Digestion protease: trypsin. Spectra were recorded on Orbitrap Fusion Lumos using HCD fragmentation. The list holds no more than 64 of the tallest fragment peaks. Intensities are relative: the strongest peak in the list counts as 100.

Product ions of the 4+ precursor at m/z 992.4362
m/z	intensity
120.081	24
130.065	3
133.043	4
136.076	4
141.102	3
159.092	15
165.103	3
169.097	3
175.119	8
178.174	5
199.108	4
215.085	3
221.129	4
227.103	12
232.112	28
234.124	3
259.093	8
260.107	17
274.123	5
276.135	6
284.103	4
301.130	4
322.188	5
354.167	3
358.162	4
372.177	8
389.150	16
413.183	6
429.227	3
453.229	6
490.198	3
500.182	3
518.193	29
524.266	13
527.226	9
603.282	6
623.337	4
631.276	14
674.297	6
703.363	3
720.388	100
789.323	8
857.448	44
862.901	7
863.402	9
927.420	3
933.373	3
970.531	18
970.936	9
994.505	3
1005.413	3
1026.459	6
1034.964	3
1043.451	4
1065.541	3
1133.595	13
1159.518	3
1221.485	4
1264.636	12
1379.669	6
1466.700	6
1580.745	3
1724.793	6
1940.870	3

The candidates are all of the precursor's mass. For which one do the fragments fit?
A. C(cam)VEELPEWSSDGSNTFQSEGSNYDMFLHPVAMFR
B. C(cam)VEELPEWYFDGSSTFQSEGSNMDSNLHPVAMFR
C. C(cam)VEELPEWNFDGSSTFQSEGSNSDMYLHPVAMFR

(C)

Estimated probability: 99%
Peaks accounted for:
720.388	y6
857.448	y7
518.193	b4
232.112	a2
120.081	immonium F
970.531	y8
260.107	b2
389.150	b3
159.092	immonium W
631.276	b5
1133.595	y9
524.266	y4
227.103	int(PE)
1264.636	y10
970.936	y17(2+)
863.402	y15(2+) M+1
527.226	int(PEWN)
259.093	int(EE)
789.323	int(PEWNFD)
175.119	y1
372.177	int(EEL)
862.901	y15(2+)
1724.793	y15
1026.459	y18-NH3(2+)
603.282	a5
276.135	int(FQ)
453.229	y3
674.297	int(PEWNF)
1379.669	y11
413.183	int(PEW)
1466.700	y12
322.188	y2
133.043	a1
136.076	immonium Y
199.108	int(PE-CO)
1043.451	b8
301.130	int(WN)
358.162	int(VEE)
623.337	y5
1940.870	y17
500.182	b4-H2O
490.198	a4
927.420	y16(2+)
1034.964	y18(2+)
703.363	y6-NH3
1580.745	y13
429.227	y7(2+)
354.167	int(EEL-H2O)